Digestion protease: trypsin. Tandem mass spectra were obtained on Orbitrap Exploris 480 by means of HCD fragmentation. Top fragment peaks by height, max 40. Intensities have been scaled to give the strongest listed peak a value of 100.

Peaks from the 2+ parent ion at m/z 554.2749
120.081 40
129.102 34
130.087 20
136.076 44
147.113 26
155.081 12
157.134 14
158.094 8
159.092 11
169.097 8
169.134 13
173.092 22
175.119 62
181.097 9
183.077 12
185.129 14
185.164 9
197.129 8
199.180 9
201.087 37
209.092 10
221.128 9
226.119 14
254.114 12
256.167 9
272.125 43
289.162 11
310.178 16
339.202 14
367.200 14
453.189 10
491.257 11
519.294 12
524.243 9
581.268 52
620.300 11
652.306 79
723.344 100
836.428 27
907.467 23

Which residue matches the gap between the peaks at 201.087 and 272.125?
The match is alanine (A): gap 71.038, residue mass 71.037.

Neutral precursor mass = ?
Evaluating 2 × (m/z − 1.00728) gives 1106.535 Da.

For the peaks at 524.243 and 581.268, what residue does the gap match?
Spacing 57.025 -> glycine (G), residue mass 57.021.

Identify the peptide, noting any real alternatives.
EAALAAGFSDR (firm, 99%)

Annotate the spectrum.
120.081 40 imm F
129.102 34 n/a
130.087 20 n/a
136.076 44 n/a
147.113 26 n/a
155.081 12 n/a
157.134 14 AL-28 internal
158.094 8 y1-17
159.092 11 n/a
169.097 8 n/a
169.134 13 n/a
173.092 22 a2
175.119 62 y1
181.097 9 n/a
183.077 12 b2-18
185.129 14 AL internal
185.164 9 n/a
197.129 8 n/a
199.180 9 n/a
201.087 37 b2
209.092 10 n/a
221.128 9 n/a
226.119 14 n/a
254.114 12 b3-18
256.167 9 AAL internal
272.125 43 b3
289.162 11 n/a
310.178 16 n/a
339.202 14 n/a
367.200 14 b4-18
453.189 10 n/a
491.257 11 n/a
519.294 12 n/a
524.243 9 y4
581.268 52 y5
620.300 11 n/a
652.306 79 y6
723.344 100 y7
836.428 27 y8
907.467 23 y9

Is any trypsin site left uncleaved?
The peptide contains none.

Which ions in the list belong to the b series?
b2 and b3.

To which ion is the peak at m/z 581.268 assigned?
Ion y5 is the peak at m/z 581.268: the last 5 residues (GFSDR), charge 1+.

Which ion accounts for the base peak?
For m/z 723.344, the assignment is y7: the last 7 residues (AAGFSDR), charge 1+.